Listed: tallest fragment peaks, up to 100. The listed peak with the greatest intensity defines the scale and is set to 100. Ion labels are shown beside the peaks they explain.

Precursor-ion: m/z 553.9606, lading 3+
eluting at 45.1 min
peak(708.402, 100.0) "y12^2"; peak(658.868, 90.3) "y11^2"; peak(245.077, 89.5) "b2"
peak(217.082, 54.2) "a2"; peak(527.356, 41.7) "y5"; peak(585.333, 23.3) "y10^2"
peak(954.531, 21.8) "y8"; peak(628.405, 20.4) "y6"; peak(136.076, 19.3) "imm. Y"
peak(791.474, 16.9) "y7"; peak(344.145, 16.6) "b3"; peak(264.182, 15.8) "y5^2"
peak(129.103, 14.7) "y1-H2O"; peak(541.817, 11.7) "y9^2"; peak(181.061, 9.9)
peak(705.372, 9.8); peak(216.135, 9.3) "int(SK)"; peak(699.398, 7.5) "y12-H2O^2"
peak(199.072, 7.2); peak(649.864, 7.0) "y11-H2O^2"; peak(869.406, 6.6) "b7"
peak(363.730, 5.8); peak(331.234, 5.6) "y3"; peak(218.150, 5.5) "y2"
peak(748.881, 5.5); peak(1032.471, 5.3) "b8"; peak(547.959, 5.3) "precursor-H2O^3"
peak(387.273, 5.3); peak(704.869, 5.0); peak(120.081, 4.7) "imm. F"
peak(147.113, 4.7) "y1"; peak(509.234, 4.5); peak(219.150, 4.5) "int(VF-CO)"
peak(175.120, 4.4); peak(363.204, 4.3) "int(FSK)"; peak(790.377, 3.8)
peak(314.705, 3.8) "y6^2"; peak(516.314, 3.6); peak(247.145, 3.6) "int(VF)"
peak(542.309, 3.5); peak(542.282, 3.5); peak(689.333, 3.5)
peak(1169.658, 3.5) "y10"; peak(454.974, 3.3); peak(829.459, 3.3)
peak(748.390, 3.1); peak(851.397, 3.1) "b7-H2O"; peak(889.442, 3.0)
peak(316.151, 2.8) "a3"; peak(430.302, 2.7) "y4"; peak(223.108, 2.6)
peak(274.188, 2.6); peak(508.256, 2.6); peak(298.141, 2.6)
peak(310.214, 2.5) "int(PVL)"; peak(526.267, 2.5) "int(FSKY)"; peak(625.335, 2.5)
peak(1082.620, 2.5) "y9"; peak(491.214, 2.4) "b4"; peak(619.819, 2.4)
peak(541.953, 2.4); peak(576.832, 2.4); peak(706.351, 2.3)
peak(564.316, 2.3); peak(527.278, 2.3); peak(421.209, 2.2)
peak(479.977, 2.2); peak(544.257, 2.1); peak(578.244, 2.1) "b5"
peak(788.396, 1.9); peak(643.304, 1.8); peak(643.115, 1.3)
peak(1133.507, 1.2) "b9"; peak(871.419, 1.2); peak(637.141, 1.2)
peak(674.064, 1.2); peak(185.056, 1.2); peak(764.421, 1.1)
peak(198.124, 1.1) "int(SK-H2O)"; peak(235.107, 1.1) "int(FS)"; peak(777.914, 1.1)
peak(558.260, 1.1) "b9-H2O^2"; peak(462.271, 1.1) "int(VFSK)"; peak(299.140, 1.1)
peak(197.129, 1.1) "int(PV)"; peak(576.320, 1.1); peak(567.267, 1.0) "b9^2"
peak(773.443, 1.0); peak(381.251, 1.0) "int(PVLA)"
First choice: DEVFSKYYTPVLAK
Conf.: 99%
Modified residues: none; Elemental formula: C79H118N16O23; Calculated mass: 1658.8556 Da; Error: +2.6 ppm; Share of listed intensity explained: 83%; Backbone bonds with an ion: 12 of 13; Measured neutral mass: 1658.860 Da; Order not shown by the fragments: D1-E2

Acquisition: Source organism: Homo sapiens. Peptides were generated by digestion with trypsin. Frag. method: HCD.